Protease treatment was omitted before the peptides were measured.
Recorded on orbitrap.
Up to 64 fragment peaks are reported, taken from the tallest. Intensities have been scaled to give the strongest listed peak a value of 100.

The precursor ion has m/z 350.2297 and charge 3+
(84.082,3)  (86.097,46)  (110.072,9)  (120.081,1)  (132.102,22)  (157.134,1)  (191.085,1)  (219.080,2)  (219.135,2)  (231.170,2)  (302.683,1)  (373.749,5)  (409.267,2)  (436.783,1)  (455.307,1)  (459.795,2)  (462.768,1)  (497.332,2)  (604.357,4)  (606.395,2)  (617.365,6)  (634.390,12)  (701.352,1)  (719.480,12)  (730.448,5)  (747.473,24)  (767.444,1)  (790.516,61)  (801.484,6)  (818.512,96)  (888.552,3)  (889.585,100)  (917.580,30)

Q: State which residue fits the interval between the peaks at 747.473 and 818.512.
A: The distance between the peaks is 71.039, which fits the residue mass of alanine (A), 71.037.

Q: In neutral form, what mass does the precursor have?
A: 1047.667 Da, i.e. (m/z − 1.00728) × 3.

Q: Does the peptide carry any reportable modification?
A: No, none to report.

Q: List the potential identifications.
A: ALRRHIAVL
Reliability: 0.99

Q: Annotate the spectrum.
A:
m/z 132.102: y1
m/z 231.170: y2
m/z 497.332: b4
m/z 634.390: b5
m/z 747.473: b6
m/z 818.512: b7
m/z 917.580: b8
m/z 617.365: b5-NH3
m/z 730.448: b6-NH3
m/z 801.484: b7-NH3
m/z 157.134: a2
m/z 606.395: a5
m/z 719.480: a6
m/z 790.516: a7
m/z 889.585: a8
m/z 86.097: L/I immonium
m/z 110.072: H immonium

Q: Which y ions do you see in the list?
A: y1 and y2.

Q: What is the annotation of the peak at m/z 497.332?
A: At m/z 497.332: b4, corresponding to the first 4 residues (ALRR), charge 1+.

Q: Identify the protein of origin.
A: Golgi-associated PDZ and coiled-coil motif-containing protein (GOPC, Q9HD26), residues 188 to 196.